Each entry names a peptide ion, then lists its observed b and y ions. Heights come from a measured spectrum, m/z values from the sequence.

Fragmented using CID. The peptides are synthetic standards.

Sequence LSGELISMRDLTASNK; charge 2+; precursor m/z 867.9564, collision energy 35
258.145:1.4 <b3>
261.156:2.9 <y2>
348.188:17.3 <y3>
387.187:17.1 <b4>
419.225:18.6 <y4>
494.268:4.9 <b9++>
500.271:20.9 <b5>
518.266:1.8 <y9++>
520.273:19.9 <y5>
551.782:4.6 <b10++>
561.782:5.3 <y10++>
608.324:8.5 <b11++>
613.356:9.8 <b6>
618.324:9.5 <y11++>
633.357:40.2 <y6>
674.866:34.8 <y12++>
694.366:7.0 <b13++>
700.388:4.6 <b7>
739.388:14.6 <y13++>
748.384:13.9 <y7>
767.898:48.1 <y14++>
794.904:11.0 <b15++>
811.414:26.1 <y15++>
831.428:20.9 <b8>
904.485:20.5 <y8>
987.529:20.9 <b9>
1035.525:20.2 <y9>
1102.556:77.7 <b10>
1122.557:100.0 <y10>
1215.640:56.6 <b11>
1235.641:37.0 <y11>
1316.688:58.4 <b12>
1348.725:14.2 <y12>
1387.725:69.7 <b13>
1474.757:38.6 <b14>
1477.768:0.9 <y13>
1534.789:2.2 <y14>
1588.800:26.5 <b15>
1621.821:0.4 <y15>

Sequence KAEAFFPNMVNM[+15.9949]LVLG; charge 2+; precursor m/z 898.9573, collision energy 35
288.192:0.5 <y3>
329.182:1.6 <b3>
400.219:3.4 <b4>
401.276:1.7 <y4>
453.229:0.1 <b8++>
547.287:46.6 <b5>
548.311:15.3 <y5>
568.284:0.2 <b10++>
625.305:0.5 <b11++>
662.354:5.9 <y6>
694.356:74.2 <b6>
698.823:3.3 <b12++>
755.365:27.7 <b13++>
761.423:4.4 <y7>
791.409:27.8 <b7>
804.899:100.0 <b14++>
861.441:86.7 <b15++>
892.463:0.1 <y8>
905.452:0.6 <b8>
1006.506:0.8 <y9>
1036.492:6.2 <b9>
1103.559:39.4 <y10>
1135.560:14.9 <b10>
1249.603:2.8 <b11>
1250.627:14.2 <y11>
1396.639:1.8 <b12>
1397.696:3.4 <y12>
1468.733:1.1 <y13>
1509.723:4.3 <b13>
1597.775:0.4 <y14>
1608.791:1.1 <b14>

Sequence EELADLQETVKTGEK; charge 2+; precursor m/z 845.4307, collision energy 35
259.092:8.6 <b2>
276.155:3.6 <y2>
333.177:9.3 <y3>
372.177:11.5 <b3>
434.225:37.9 <y4>
443.214:7.9 <b4>
446.243:3.4 <y8++>
510.272:4.2 <y9++>
558.241:13.4 <b5>
562.320:37.5 <y5>
566.814:29.2 <y10++>
624.328:17.4 <y11++>
659.846:40.1 <y12++>
661.388:18.4 <y6>
671.325:9.2 <b6>
707.857:0.5 <b13++>
716.388:100.0 <y13++>
762.436:58.1 <y7>
772.378:10.1 <b14++>
780.909:56.9 <y14++>
799.383:11.2 <b7>
891.478:60.7 <y8>
928.426:10.6 <b8>
1019.537:76.7 <y9>
1029.474:4.2 <b9>
1128.542:8.0 <b10>
1132.621:85.8 <y10>
1247.648:63.4 <y11>
1256.637:1.5 <b11>
1318.685:30.1 <y12>
1357.685:10.7 <b12>
1414.706:6.2 <b13>
1431.769:5.8 <y13>
1543.749:16.3 <b14>
1560.812:0.8 <y14>

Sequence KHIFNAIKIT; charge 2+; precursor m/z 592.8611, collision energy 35
233.150:4.1 <y2>
266.161:3.1 <b2>
273.186:0.2 <y5++>
330.208:0.7 <y6++>
356.200:1.1 <b6++>
361.245:6.2 <y3>
379.245:3.6 <b3>
412.742:3.9 <b7++>
460.284:13.4 <y8++>
474.329:5.1 <y4>
476.790:15.4 <b8++>
526.314:6.1 <b4>
528.814:49.5 <y9++>
533.332:100.0 <b9++>
545.366:3.6 <y5>
640.357:2.1 <b5>
659.409:3.9 <y6>
711.394:8.5 <b6>
806.477:11.9 <y7>
824.478:49.3 <b7>
919.561:7.3 <y8>
952.573:11.7 <b8>
1056.620:7.8 <y9>
1065.657:0.7 <b9>

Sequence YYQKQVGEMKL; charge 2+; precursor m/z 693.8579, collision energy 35
260.197:7.8 <y2>
289.154:0.6 <y5++>
327.134:10.9 <b2>
338.689:0.8 <y6++>
356.177:1.4 <b5++>
391.237:10.2 <y3>
405.711:0.8 <b6++>
434.222:5.5 <b7++>
455.193:7.6 <b3>
520.280:4.5 <y4>
530.795:4.4 <y9++>
564.263:6.2 <b9++>
577.301:23.3 <y5>
583.287:3.6 <b4>
612.326:8.3 <y10++>
628.311:32.9 <b10++>
676.370:100.0 <y6>
711.346:3.3 <b5>
804.428:5.1 <y7>
810.414:11.5 <b6>
867.436:3.5 <b7>
932.523:12.5 <y8>
996.479:11.0 <b8>
1060.582:4.7 <y9>
1127.519:15.3 <b9>
1223.645:1.6 <y10>
1255.614:0.3 <b10>

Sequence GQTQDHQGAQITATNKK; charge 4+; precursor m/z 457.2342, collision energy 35
130.422:0.5 <y3+++>
147.113:1.4 <y1>
186.087:66.3 <b2>
195.129:1.1 <y3++>
221.466:0.1 <y6+++>
245.653:4.3 <y4++>
259.161:0.6 <y7+++>
275.208:0.8 <y2>
281.171:5.7 <y5++>
287.135:9.2 <b3>
301.847:0.4 <y8+++>
325.526:9.4 <y9+++>
331.695:18.7 <y6++>
334.143:1.7 <b6++>
387.219:9.4 <y11+++>
388.237:5.2 <y7++>
389.251:17.6 <y3>
398.173:4.2 <b7++>
415.194:2.5 <b4>
432.905:43.7 <y12+++>
462.202:3.4 <b9++>
471.248:55.4 <y13+++>
487.785:2.0 <y9++>
490.298:19.5 <y4>
513.934:100.0 <y14+++>
516.296:34.8 <y10++>
526.231:4.5 <b10++>
530.221:4.8 <b5>
560.608:10.3 <b16+++>
561.336:48.0 <y5>
580.325:28.0 <y11++>
582.773:3.8 <b11++>
590.303:0.3 <y16+++>
633.297:1.3 <b12++>
648.855:7.2 <y12++>
662.383:23.1 <y6>
667.279:0.4 <b6>
668.816:0.4 <b13++>
706.368:6.2 <y13++>
770.397:0.9 <y14++>
775.467:3.8 <y7>
776.361:1.3 <b15++>
1051.455:0.2 <b10>

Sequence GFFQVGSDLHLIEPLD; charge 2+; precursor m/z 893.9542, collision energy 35
344.182:37.2 <y3>
352.166:0.4 <b3>
473.224:18.1 <y4>
475.271:2.2 <y8++>
480.224:1.4 <b4>
532.785:1.3 <y9++>
544.762:1.0 <b10++>
576.301:2.0 <y10++>
579.293:9.8 <b5>
586.308:2.1 <y5>
601.304:2.4 <b11++>
636.314:2.7 <b6>
654.346:1.4 <y12++>
699.392:1.9 <y6>
718.375:3.7 <y13++>
722.367:6.4 <b13++>
723.346:4.8 <b7>
770.893:9.2 <b14++>
791.909:6.6 <y14++>
827.435:40.6 <b15++>
836.451:10.7 <y7>
838.373:11.5 <b8>
865.443:27.8 <y15++>
949.535:3.3 <y8>
951.457:5.1 <b9>
1064.562:5.6 <y9>
1088.516:5.2 <b10>
1151.594:6.2 <y10>
1201.600:4.8 <b11>
1208.616:32.1 <y11>
1307.684:5.7 <y12>
1314.684:64.1 <b12>
1435.743:1.5 <y13>
1443.727:100.0 <b13>

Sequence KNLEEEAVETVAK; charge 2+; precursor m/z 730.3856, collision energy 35
218.150:10.5 <y2>
243.145:5.6 <b2>
317.218:6.7 <y3>
323.692:0.7 <y6++>
356.229:8.1 <b3>
359.211:0.3 <y7++>
372.182:1.9 <b6++>
407.701:1.0 <b7++>
418.266:33.0 <y4>
457.235:2.2 <b8++>
485.272:12.9 <b4>
488.253:2.0 <y9++>
521.756:1.8 <b9++>
547.309:29.2 <y5>
572.280:7.7 <b10++>
609.317:1.0 <y11++>
614.314:15.6 <b5>
621.814:2.0 <b11++>
646.377:24.1 <y6>
657.333:3.5 <b12++>
666.338:4.4 <y12++>
717.414:45.0 <y7>
743.357:11.2 <b6>
814.394:21.4 <b7>
846.457:48.9 <y8>
913.463:33.3 <b8>
975.499:80.8 <y9>
1042.505:32.7 <b9>
1104.542:71.0 <y10>
1143.553:17.9 <b10>
1217.626:59.1 <y11>
1242.621:29.2 <b11>
1313.658:29.0 <b12>
1331.669:100.0 <y12>

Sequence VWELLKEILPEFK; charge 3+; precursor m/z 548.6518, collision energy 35
212.116:0.1 <y3++>
260.642:5.4 <y4++>
286.155:13.5 <b2>
294.181:6.9 <y2>
317.184:3.0 <y5++>
373.726:1.7 <y6++>
385.234:2.2 <b6++>
415.198:3.5 <b3>
423.224:0.7 <y3>
438.247:0.9 <y7++>
449.755:6.6 <b7++>
502.295:4.3 <y8++>
506.297:9.3 <b8++>
520.277:53.7 <y4>
528.282:3.3 <b4>
558.837:3.2 <y9++>
562.839:7.2 <b9++>
611.366:0.4 <b10++>
615.379:13.2 <y10++>
633.361:15.7 <y5>
641.366:9.1 <b5>
675.887:1.4 <b11++>
679.900:100.0 <y11++>
746.445:3.9 <y6>
749.421:0.3 <b12++>
769.461:1.6 <b6>
772.940:35.7 <y12++>
875.487:6.5 <y7>
898.503:11.0 <b7>
1003.582:0.2 <y8>
1011.587:10.3 <b8>
1124.671:4.7 <b9>

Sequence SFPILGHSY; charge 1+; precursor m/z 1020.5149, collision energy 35
332.160:0.5 <b3>
406.172:13.0 <y3>
445.245:8.8 <b4>
463.194:12.1 <y4>
558.329:10.3 <b5>
576.278:24.2 <y5>
615.350:2.1 <b6>
689.362:1.8 <y6>
752.409:43.1 <b7>
786.414:100.0 <y7>
839.441:54.2 <b8>
933.483:1.5 <y8>

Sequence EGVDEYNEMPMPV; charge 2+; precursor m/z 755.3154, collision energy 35
215.139:11.4 <y2>
286.140:0.1 <b3>
346.180:3.1 <y3>
401.167:1.1 <b4>
443.232:22.6 <y4>
530.209:6.5 <b5>
574.273:48.7 <y5>
693.273:23.7 <b6>
703.315:10.0 <y6>
807.316:3.3 <b7>
817.358:9.8 <y7>
936.358:59.4 <b8>
980.422:9.6 <y8>
1067.399:44.7 <b9>
1109.464:1.3 <y9>
1224.491:1.4 <y10>
1295.492:100.0 <b11>
1323.560:0.3 <y11>
1392.545:0.5 <b12>

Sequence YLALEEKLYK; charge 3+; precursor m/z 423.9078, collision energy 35
147.113:5.1 <y1>
212.134:0.1 <y3++>
276.181:3.0 <y4++>
277.155:75.2 <b2>
310.176:4.9 <y2>
340.703:35.8 <y5++>
348.192:6.3 <b3>
405.224:11.0 <y6++>
423.260:0.1 <y3>
461.766:45.4 <y7++>
480.774:0.8 <b8++>
497.284:14.1 <y8++>
551.355:2.7 <y4>
553.826:100.0 <y9++>
562.305:4.5 <b9++>
590.318:6.5 <b5>
680.398:6.7 <y5>
719.361:0.9 <b6>
809.440:13.6 <y6>
847.456:4.9 <b7>
922.524:0.9 <y7>
960.540:1.8 <b8>
993.562:0.1 <y8>

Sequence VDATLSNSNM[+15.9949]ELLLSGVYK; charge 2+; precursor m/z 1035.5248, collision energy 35
310.176:8.3 <y2>
387.187:3.8 <b4>
409.245:3.6 <y3>
466.266:29.0 <y4>
500.271:11.2 <b5>
511.300:0.2 <y9++>
553.298:75.0 <y5>
587.304:3.7 <b6>
666.382:74.5 <y6>
685.355:1.9 <y12++>
701.346:6.7 <b7>
742.377:3.2 <y13++>
779.466:60.4 <y7>
785.893:8.7 <y14++>
788.378:5.9 <b8>
892.550:31.2 <y8>
892.959:31.2 <y16++>
902.421:5.6 <b9>
985.991:5.2 <y18++>
1021.593:18.7 <y9>
1049.457:2.3 <b10>
1168.628:15.0 <y10>
1178.499:6.5 <b11>
1282.671:31.9 <y11>
1291.583:16.3 <b12>
1369.703:62.5 <y12>
1404.667:22.1 <b13>
1483.746:56.3 <y13>
1517.752:26.0 <b14>
1570.778:100.0 <y14>
1604.784:8.5 <b15>
1661.805:0.1 <b16>
1683.862:13.1 <y15>
1760.874:13.4 <b17>
1784.910:0.7 <y16>
1855.947:0.2 <y17>
1923.937:3.4 <b18>